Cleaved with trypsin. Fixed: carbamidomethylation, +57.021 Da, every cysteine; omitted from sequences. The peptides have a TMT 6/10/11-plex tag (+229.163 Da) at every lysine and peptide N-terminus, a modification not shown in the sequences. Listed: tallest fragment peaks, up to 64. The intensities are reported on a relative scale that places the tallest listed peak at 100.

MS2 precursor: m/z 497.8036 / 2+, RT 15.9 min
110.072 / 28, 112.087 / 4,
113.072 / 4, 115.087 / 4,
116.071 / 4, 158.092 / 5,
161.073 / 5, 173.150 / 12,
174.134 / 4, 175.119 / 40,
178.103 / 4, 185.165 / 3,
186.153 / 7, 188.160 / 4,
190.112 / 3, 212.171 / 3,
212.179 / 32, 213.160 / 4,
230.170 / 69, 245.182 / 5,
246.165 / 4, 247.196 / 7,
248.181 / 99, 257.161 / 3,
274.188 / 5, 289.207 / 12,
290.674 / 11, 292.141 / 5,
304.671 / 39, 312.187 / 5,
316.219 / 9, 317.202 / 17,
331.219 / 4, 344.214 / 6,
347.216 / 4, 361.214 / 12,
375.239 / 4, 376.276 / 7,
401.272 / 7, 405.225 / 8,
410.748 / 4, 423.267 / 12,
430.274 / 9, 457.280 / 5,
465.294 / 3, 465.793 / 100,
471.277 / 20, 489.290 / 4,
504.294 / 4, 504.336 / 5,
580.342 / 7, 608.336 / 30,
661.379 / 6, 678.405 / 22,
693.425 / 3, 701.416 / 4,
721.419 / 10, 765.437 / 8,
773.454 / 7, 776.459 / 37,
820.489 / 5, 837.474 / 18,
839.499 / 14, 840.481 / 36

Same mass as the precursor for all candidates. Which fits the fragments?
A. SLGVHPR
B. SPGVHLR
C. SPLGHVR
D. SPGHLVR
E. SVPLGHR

SPGHLVR, listed as D. Matching b and y ions: 5 for A, 6 for B, 8 for C, 11 for D and 5 for E.

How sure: 99%
Peak labels: 110.072: imm(H); 112.087: imm(R-NH3); 158.092: y1-NH3; 175.119: y1; 230.170: tag ion; 257.161: y2-NH3; 274.188: y2; 289.207: a1; 292.141: internal PGH; 304.671: b4 2+; 317.202: b1; 361.214: b5 2+; 405.225: internal PGHL; 410.748: b6 2+; 471.277: b3; 489.290: precursor-NH3 2+; 504.294: internal PGHLV; 580.342: a4; 608.336: b4; 661.379: y6-NH3; 678.405: y6; 693.425: a5; 721.419: b5; 820.489: b6